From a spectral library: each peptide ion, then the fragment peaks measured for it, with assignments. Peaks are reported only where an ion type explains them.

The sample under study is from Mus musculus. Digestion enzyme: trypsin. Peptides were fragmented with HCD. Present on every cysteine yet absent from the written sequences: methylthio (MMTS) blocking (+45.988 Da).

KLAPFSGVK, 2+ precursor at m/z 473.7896
[
147.113 : 1109 "y1"
224.176 : 622 "b2-H2O"
225.160 : 831 "b2-NH3"
242.186 : 708 "b2"
285.229 : 305 "a3"
295.213 : 476 "b3-H2O"
296.197 : 577 "b3-NH3"
303.203 : 451 "y3"
313.224 : 942 "b3"
317.682 : 388 "y6++"
389.182 : 410 "int. PFSG"
390.235 : 852 "y4"
465.277 : 2581 "precursor-NH3++"
488.250 : 875 "int. PFSGV"
537.303 : 464 "y5"
616.343 : 272 "y6-H2O"
634.356 : 6782 "y6"
687.383 : 533 "y7-H2O"
701.398 : 612 "b7"
705.393 : 10000 "y7"
772.472 : 280 "a8"
800.467 : 792 "b8"
818.477 : 6689 "y8"
]
Estimated confidence: near certain

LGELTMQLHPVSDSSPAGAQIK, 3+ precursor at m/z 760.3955
[
147.113 : 831 "y1"
171.113 : 3909 "b2"
187.071 : 1001 "int. GE"
197.128 : 1010 "int. PV"
215.139 : 1244 "int. LT"
272.160 : 851 "a3"
300.155 : 6492 "b3"
342.705 : 1351 "y7++"
413.240 : 823 "b4"
474.239 : 787 "int. LTMQ"
516.314 : 858 "y5"
684.405 : 3106 "y7"
688.354 : 1016 "y14-H2O++"
697.357 : 1286 "y14++"
771.437 : 757 "y8"
809.417 : 1043 "y16-NH3++"
858.463 : 1759 "y9"
883.450 : 3035 "y17++"
933.973 : 5198 "y18++"
990.515 : 3009 "y19++"
1055.036 : 917 "y20++"
1055.534 : 1623 "y20++ isotope"
1060.528 : 2002 "y11"
1074.543 : 993 "y21-H2O++"
1083.547 : 3942 "y21++"
1256.647 : 10000 "y13"
1393.705 : 1393 "y14"
]
Estimated confidence: near certain

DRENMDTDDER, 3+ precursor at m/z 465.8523
[
74.061 : 7244 "immonium T"
88.040 : 3083 "a1"
102.055 : 1067 "immonium E"
104.053 : 8440 "immonium M"
175.119 : 3159 "y1"
304.161 : 9309 "y2"
419.190 : 3509 "y3"
515.221 : 10000 "b4"
534.216 : 3236 "y4"
635.262 : 3451 "y5"
750.288 : 1043 "y6"
761.285 : 1031 "b6"
]
Estimated confidence: near certain